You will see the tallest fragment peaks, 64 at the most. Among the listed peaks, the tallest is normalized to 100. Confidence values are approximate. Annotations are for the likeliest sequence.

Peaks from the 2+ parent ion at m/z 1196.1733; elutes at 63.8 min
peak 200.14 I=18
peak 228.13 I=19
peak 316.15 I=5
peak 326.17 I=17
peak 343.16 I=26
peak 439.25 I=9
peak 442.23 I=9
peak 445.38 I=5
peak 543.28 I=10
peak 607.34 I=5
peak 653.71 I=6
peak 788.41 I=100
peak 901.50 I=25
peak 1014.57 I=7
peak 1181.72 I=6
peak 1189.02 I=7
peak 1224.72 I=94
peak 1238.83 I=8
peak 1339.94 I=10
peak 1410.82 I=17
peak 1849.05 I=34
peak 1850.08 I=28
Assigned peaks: 788.41: y8; 901.50: y9; 1014.57: y10; 1224.72: y12; 1410.82: y14; 1849.05: y18; 228.13: b2; 343.16: b3; 442.23: b4; 543.28: b5; 200.14: a2; 316.15: int DVT; 326.17: int PID; 439.25: int PIDL
Match: NIDVTPIDLSVPLIIPGLASSEK
Reliability: fairly high
Elemental formula: C108H183N25O35
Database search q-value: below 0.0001
Taxon: Nezara viridula
Order not fixed by the main ion series: N1-I2, P6-L9, S10-V11, P12-L13, P16-K23

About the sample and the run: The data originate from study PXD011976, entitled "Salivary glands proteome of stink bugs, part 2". The sample comes from Nezara viridula. Salivary gland proteomes of two phytophagous stink bugs, the invasive brown marmorated stink bug and the native southern green stink bug, were characterised by LC-MS/MS to compare salivary protein functions relevant to plant-insect interactions. This part of the dataset holds the southern green stink bug sample. Sample conditions: material: salivary glands; sex and stage: mature female; extract: soluble protein extract, trypsin digest. Digestion enzyme: trypsin. The spectra were recorded on Q Exactive Plus.